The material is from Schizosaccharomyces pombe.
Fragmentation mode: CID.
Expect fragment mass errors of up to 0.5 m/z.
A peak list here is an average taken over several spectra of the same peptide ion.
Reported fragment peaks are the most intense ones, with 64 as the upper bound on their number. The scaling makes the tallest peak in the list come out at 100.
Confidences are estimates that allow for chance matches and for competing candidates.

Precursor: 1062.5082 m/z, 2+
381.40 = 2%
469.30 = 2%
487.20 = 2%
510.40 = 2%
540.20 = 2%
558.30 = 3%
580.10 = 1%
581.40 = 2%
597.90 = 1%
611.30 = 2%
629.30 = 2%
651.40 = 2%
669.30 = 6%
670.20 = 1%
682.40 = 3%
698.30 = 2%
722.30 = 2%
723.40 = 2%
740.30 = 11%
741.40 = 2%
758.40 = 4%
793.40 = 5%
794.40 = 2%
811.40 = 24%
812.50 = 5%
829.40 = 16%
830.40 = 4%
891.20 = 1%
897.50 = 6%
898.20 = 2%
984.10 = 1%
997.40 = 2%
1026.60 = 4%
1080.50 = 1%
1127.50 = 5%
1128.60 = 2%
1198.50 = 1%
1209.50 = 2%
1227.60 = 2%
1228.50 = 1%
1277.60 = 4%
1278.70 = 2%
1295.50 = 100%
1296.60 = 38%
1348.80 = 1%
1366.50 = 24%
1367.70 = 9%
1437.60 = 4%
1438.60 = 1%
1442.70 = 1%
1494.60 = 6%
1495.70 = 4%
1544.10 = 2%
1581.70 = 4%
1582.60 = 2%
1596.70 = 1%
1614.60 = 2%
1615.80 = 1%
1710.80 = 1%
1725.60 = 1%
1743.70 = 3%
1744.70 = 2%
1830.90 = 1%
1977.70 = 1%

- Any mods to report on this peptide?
  None.

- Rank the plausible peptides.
  ASIAAESGAAPATESQTAESFK
Confidence: confident, 99%
Other candidates: none in contention

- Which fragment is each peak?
  381.40 -> y3+ | 682.40 -> y6+ | 897.50 -> y8+ | 1026.60 -> y9+ | 1127.50 -> y10+ | 1295.50 -> y12+ | 1366.50 -> y13+ | 1437.60 -> y14+ | 1494.60 -> y15+ | 1581.70 -> y16+ | 758.40 -> b9+ | 829.40 -> b10+ | 997.40 -> b12+ | 1227.60 -> b14+ | 1614.60 -> b18+ | 1743.70 -> b19+ | 793.40 -> y7-NH3+ | 1277.60 -> y12-H2O+ | 669.30 -> b8-H2O+ | 740.30 -> b9-H2O+ | 811.40 -> b10-H2O+ | 670.20 -> b8-H2O+ isotope | 741.40 -> b9-H2O+ isotope | 794.40 -> y7-NH3+ isotope | 812.50 -> b10-H2O+ isotope | 830.40 -> b10+ isotope | 1128.60 -> y10+ isotope | 1228.50 -> b14+ isotope | 1296.60 -> y12+ isotope | 1367.70 -> y13+ isotope | 1438.60 -> y14+ isotope | 1495.70 -> y15+ isotope | 1582.60 -> y16+ isotope | 1744.70 -> b19+ isotope

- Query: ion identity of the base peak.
  What appears at m/z 1295.50 is y12+, namely the last 12 residues (PATESQTAESFK), charge 1+.

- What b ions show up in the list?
  b9, b10, b12, b14, b18 and b19.